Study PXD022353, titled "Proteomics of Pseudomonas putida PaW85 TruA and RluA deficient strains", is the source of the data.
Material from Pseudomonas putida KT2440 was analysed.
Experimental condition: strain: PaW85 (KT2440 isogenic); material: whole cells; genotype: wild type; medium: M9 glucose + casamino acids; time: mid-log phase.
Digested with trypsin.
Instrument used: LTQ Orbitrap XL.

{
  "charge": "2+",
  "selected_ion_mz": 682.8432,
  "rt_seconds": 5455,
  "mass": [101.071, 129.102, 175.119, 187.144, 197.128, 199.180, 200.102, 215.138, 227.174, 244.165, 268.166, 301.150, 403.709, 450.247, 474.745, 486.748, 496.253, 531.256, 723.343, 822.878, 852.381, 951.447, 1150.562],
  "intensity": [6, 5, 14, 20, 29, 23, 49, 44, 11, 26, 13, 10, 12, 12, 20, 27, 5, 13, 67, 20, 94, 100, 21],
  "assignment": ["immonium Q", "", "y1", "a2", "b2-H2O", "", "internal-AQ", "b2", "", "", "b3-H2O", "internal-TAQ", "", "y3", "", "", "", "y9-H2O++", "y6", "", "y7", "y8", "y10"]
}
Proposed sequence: LTAQVEGTDFQR [0.99]
PTMs: none
Monoisotopic mass: 1363.6732 Da
Explained intensity: 77%
Bond coverage: 6 of 11
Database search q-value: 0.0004
From protein: Multidrug efflux RND membrane fusion protein MexC (mexC, Q88J32)
Taxon: Pseudomonas putida